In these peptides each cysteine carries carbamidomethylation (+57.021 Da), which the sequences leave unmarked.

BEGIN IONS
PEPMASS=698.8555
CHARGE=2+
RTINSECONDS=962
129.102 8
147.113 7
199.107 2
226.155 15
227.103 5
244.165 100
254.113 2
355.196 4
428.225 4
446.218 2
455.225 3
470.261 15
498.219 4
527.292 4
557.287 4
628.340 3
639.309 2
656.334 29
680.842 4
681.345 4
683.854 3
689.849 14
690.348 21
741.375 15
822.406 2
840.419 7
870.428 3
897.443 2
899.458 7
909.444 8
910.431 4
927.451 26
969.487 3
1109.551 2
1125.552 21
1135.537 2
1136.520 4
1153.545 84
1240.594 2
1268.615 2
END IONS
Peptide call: RAAEVEPSSPEPK
P(correct): 99%
Molecular formula: C59H97N17O22
Calculated mass: 1395.6994 Da
Mass error: -2.1 ppm
Residues the ladder does not order: A2-E4, P7-S8, P10-E11
Assignments: [(147.113, "y1"), (244.165, "y2"), (470.261, "y4"), (557.287, "y5"), (741.375, "y7"), (969.487, "y9"), (1240.594, "y12"), (428.225, "b4"), (527.292, "b5"), (656.334, "b6"), (840.419, "b8"), (927.451, "b9"), (1153.545, "b11"), (129.102, "y1-H2O"), (226.155, "y2-H2O"), (355.196, "y3-H2O"), (639.309, "b6-NH3"), (822.406, "b8-H2O"), (909.444, "b9-H2O"), (910.431, "b9-NH3"), (455.225, "b9-H2O 2+"), (1135.537, "b11-H2O"), (1136.520, "b11-NH3"), (628.340, "a6"), (899.458, "a9"), (1125.552, "a11"), (689.849, "precursor-H2O 2+"), (690.348, "precursor-NH3 2+"), (199.107, "int EP-CO"), (227.103, "int EP"), (498.219, "int PSSPE")]

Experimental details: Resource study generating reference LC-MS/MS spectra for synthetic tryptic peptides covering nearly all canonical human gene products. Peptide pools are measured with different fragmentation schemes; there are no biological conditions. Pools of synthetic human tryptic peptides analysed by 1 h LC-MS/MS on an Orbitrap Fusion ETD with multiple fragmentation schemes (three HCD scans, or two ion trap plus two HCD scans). Experimental condition: run type: standard. Ion dissociation was performed by HCD. Origin: chemical peptide synthesis.